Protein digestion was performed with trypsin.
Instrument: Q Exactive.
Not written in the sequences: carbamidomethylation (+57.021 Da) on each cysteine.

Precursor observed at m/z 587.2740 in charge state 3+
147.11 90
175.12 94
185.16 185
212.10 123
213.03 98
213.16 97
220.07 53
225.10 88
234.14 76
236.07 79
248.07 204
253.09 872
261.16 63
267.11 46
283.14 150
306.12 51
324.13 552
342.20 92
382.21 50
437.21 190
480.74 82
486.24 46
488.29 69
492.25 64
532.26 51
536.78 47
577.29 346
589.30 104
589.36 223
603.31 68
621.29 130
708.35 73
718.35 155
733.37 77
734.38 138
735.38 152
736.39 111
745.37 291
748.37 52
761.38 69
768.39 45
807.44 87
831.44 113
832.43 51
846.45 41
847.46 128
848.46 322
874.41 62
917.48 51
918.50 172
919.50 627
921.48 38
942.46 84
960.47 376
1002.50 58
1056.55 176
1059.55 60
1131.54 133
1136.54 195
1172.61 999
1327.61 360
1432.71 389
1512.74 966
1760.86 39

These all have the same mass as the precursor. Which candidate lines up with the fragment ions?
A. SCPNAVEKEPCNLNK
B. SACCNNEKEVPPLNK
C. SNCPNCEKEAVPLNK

Option A.

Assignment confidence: almost certain
Fragment assignments: {"y(13)": 1512.74, "y(6)": 745.37, "b(2)": 248.07, "y(9)": 1131.54, "y(1)": 147.11, "y(12)(2+)": 708.35, "y(2)": 261.16, "y(7)": 874.41, "y(8)": 1002.50, "a(2)": 220.07, "y(13)-NH3(2+)": 748.37}